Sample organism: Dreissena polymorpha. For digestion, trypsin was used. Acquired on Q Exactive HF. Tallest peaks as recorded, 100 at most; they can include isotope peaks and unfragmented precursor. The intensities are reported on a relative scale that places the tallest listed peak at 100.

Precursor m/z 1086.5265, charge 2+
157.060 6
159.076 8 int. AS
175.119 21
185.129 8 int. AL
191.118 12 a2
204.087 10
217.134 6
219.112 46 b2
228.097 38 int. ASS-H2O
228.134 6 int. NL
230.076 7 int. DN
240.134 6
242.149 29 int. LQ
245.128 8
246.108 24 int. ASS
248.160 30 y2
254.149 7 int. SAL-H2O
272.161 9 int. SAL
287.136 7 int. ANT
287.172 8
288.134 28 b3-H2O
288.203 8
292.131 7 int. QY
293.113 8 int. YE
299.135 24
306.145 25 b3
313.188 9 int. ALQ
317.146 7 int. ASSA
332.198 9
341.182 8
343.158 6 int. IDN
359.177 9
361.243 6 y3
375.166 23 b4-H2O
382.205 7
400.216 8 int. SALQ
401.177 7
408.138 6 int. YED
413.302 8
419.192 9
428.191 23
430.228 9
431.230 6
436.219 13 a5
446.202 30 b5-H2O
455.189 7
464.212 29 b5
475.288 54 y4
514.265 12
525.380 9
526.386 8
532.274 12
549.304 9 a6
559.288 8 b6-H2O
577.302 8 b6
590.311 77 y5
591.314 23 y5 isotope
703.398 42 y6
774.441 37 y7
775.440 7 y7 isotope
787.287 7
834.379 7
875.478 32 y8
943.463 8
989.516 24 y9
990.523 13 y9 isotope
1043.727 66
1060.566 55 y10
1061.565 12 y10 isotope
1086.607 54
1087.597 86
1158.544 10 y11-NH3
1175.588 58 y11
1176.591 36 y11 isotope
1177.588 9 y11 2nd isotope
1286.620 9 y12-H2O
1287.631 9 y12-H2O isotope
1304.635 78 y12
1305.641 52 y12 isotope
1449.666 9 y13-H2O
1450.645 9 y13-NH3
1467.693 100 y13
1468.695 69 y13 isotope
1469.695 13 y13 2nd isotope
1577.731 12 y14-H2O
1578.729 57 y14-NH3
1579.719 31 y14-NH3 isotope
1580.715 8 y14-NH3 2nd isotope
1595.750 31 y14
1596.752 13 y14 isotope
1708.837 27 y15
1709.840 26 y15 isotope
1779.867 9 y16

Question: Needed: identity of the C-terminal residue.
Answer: Lysine, i.e. K.

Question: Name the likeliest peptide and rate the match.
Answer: FASSALQYEDANTAIDNLTK, confident

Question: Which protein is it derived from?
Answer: Uncharacterized protein (DPMN_046091, A0A9D4D772), residues 290 to 309; it is shared, with other genes numbering 1.

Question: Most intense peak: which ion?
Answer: The peak at m/z 1467.693 comes from y13, that is, the last 13 residues (YEDANTAIDNLTK), charge 1+.